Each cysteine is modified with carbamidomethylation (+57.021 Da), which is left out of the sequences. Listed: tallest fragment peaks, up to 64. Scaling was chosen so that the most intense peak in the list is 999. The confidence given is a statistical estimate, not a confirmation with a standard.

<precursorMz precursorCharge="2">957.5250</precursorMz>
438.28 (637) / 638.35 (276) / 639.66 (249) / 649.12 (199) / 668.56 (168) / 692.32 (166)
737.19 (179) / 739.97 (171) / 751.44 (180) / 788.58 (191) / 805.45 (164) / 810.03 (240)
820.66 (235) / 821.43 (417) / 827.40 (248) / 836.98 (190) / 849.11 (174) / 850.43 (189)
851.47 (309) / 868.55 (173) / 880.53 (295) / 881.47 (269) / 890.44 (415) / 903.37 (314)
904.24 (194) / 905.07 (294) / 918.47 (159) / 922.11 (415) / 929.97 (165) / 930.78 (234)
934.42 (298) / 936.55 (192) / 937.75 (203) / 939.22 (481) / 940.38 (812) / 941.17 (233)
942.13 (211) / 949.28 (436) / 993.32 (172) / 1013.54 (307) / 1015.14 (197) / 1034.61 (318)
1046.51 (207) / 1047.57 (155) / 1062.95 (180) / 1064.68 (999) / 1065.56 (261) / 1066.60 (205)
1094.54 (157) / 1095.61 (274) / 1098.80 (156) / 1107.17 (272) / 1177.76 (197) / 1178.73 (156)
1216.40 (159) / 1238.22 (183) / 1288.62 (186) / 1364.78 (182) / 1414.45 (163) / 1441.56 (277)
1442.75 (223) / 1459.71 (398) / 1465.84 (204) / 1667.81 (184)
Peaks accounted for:
438.28  y4
638.35  y6
737.19  b6
751.44  y7
850.43  b7
880.53  y8
903.37  b8-H2O
904.24  b8-H2O isotope
1034.61  b9
1064.68  y10
1065.56  y10 isotope
1177.76  y11
1178.73  y11 isotope
1459.71  b13-NH3
Proposed peptide: FNM(+15.99)LNTIAIELSLPPPK
Match confidence: near certain, 99%
PTMs: oxidation on M3
Molecular formula: C88H144N20O25S
Calculated mass: 1913.0332 Da
Error: +1.2 ppm
Bond coverage: 6 of 16
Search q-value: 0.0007
Measured neutral mass: 1913.035 Da
Stretches of unproven order: F1-T6, A8-I9, S12-L13, P14-K17

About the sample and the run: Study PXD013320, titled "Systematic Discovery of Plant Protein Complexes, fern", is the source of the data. Material from Ceratopteris richardii was analysed. Recorded for this sample: run type: fraction series; material: frond extract; extract: native extract, size exclusion chromatography. The peptides result from digestion with trypsin. The mass spectrometer was Orbitrap Fusion. Fragments were measured at unit resolution, so match them within 0.5 m/z.